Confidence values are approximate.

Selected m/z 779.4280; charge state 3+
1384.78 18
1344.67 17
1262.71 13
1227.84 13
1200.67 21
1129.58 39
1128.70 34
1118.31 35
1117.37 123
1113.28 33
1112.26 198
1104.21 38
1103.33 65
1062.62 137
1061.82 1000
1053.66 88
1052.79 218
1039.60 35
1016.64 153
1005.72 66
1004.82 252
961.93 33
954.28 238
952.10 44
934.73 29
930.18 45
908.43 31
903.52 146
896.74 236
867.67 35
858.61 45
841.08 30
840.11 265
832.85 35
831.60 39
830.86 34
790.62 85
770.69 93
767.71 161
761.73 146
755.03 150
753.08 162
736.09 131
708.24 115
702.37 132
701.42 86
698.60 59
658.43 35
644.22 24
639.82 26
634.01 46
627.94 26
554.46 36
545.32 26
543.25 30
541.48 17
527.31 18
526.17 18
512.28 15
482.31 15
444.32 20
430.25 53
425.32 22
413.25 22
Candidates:
- LTNTDIVALEGEHKELEALIK: 99%
Mods: none
Theoretical neutral mass: 2335.2635 Da
Mass error: -0.6 ppm
Share of listed intensity explained: 56%
Bond coverage: 12 of 20
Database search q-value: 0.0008
Neutral mass: 2335.262 Da
Stretches of unproven order: G11-K14, E15-E17, A18-K21
Ion assignments:
- 1061.82: y(19)(2+)
- 840.11: y(15)(2+)
- 1004.82: y(18)(2+)
- 954.28: y(17)(2+)
- 896.74: y(16)(2+)
- 1052.79: y(19)-18(2+)
- 1112.26: y(20)(2+)
- 755.03: y(13)(2+)
- 761.73: b(14)(2+)
- 708.24: y(19)(3+)
- 790.62: y(14)(2+)
- 698.60: y(12)(2+)
- 430.25: b(4)
- 634.01: y(11)(2+)
- 658.43: b(6)
- 545.32: b(5)
- 413.25: b(4)-17
- 444.32: y(4)

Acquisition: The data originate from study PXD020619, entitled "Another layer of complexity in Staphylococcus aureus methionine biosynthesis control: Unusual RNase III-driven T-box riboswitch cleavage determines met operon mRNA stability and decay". The sample analysed here came from Staphylococcus aureus subsp. aureus str. Newman. Experimental condition: strain: Newman; material: cells; medium: chemically defined medium without methionine; treatment: methionine addition after methionine deprivation; dose: 10 mM methionine. The digesting enzyme was trypsin. Fragment tolerance: 0.5 m/z.